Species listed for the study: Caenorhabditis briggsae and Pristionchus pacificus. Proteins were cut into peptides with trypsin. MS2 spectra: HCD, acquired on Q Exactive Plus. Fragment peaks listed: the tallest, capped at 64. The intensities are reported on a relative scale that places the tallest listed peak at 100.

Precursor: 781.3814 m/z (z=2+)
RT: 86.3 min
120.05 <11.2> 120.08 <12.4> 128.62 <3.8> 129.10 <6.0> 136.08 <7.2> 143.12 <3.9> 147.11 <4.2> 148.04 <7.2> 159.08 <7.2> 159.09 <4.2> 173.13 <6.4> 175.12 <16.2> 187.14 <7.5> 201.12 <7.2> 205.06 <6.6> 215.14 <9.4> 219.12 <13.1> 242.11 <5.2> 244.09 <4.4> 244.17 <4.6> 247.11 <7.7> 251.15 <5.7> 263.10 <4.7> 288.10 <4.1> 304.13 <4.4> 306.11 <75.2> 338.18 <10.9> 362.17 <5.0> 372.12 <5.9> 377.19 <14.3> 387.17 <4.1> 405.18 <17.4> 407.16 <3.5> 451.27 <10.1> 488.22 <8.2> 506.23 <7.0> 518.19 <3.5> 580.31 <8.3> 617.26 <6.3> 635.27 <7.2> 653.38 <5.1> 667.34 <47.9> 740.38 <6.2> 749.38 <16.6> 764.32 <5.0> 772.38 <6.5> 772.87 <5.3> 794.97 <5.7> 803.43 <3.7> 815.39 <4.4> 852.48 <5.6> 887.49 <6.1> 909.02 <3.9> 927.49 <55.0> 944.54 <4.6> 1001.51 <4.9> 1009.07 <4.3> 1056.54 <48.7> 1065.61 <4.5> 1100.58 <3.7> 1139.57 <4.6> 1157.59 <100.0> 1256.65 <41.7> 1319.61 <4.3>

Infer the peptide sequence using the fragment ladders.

Precursor record: m/z 781.3814 | charge 2+ | neutral mass 1560.748 Da.

We read the y series from the C-terminus, starting from water plus a proton (19.018):
y1 175.12: +156.10 = R
y2 338.18: +163.06 = Y
y3 451.27: +113.09 = L/I
y4 580.31: +129.04 = E
y5 667.34: +87.03 = S
y7 927.49: +260.15 = perhaps F + L/I (order unknown)
y8 1056.54: +129.05 = E
y9 1157.59: +101.05 = T
y10 1256.65: +99.06 = V
What is left from the last y ion to MH+: 305.11 = an open gap

b ladder from the N-terminus, baseline proton = 1.007:
b2 159.08: +158.07 = perhaps A + S, or G + T (order unknown)
b3 306.11: +147.03 = M(+15.99)
b4 405.18: +99.07 = V
b5 506.23: +101.05 = T
b6 635.27: +129.04 = E

Together the steps give (158.07 Da)M[+15.9949]VTE(260.15 Da)SELYR, with each open stretch written as its mass. I and L are not distinguished.

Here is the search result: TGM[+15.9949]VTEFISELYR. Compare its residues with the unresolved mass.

158.07: TG, 158.069 by calculation
260.15: FI, 260.152 by calculation
Calculated mass 1560.749 Da; observed 1560.748 Da.

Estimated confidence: confident
Peak assignments:
m/z 120.08: Imm-F
m/z 136.08: Imm-Y
m/z 159.08: b2
m/z 173.13: VT-CO internal
m/z 175.12: y1
m/z 201.12: VT internal
m/z 205.06: GM[+15.9949] internal
m/z 219.12: M[+15.9949]V-CO internal
m/z 242.11: b3-CH4SO
m/z 247.11: M[+15.9949]V internal
m/z 288.10: b3-H2O
m/z 304.13: GM[+15.9949]V internal
m/z 306.11: b3
m/z 338.18: y2
m/z 377.19: a4
m/z 387.17: b4-H2O
m/z 405.18: b4
m/z 451.27: y3
m/z 488.22: b5-H2O
m/z 506.23: b5
m/z 580.31: y4
m/z 617.26: b6-H2O
m/z 635.27: b6
m/z 667.34: y5
m/z 749.38: parent-CH4SO^2
m/z 764.32: b7-H2O
m/z 772.38: parent-H2O^2
m/z 772.87: parent-NH3^2
m/z 927.49: y7
m/z 1056.54: y8
m/z 1139.57: y9-H2O
m/z 1157.59: y9
m/z 1256.65: y10